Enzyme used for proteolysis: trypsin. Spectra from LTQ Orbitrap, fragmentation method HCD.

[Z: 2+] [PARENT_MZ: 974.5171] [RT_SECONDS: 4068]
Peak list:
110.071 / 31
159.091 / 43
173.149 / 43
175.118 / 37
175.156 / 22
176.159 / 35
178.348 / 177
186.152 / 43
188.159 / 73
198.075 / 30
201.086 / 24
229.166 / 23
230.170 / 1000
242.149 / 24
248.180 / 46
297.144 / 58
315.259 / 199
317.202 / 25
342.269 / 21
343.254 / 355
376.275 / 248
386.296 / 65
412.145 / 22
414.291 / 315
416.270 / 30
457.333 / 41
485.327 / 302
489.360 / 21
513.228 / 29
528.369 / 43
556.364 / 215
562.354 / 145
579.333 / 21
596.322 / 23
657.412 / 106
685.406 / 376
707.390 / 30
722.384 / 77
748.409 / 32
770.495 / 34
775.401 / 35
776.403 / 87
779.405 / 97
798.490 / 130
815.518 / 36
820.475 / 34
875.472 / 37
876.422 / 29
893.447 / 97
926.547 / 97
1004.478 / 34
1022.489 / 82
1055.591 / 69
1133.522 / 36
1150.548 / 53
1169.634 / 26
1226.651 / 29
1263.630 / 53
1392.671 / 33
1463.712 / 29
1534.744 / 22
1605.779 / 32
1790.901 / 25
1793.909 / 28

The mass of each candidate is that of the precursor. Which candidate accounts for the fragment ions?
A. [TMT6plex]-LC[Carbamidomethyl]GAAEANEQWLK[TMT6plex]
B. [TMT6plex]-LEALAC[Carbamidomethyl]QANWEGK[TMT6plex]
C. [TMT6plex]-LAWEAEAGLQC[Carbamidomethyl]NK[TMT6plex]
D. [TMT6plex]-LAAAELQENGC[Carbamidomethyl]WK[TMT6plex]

D = [TMT6plex]-LAAAELQENGC[Carbamidomethyl]WK[TMT6plex]. The b and y ions that match come to 4 for A, 4 for B, 5 for C and 22 for D.

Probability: 99%
Interpreted peaks: 159.091 immonium W, 201.086 int(AE), 230.170 whole tag, 242.149 int(LQ), 315.259 a1, 343.254 b1, 376.275 y1, 386.296 a2, 414.291 b2, 457.333 a3, 485.327 b3, 528.369 a4, 556.364 b4, 562.354 y2, 657.412 a5, 685.406 b5, 722.384 y3, 770.495 a6, 779.405 y4, 798.490 b6, 876.422 y5-NH3, 893.447 y5, 926.547 b7, 1004.478 y6-H2O, 1022.489 y6, 1055.591 b8, 1133.522 y7-NH3, 1150.548 y7, 1169.634 b9, 1226.651 b10, 1263.630 y8, 1392.671 y9, 1463.712 y10, 1534.744 y11, 1605.779 y12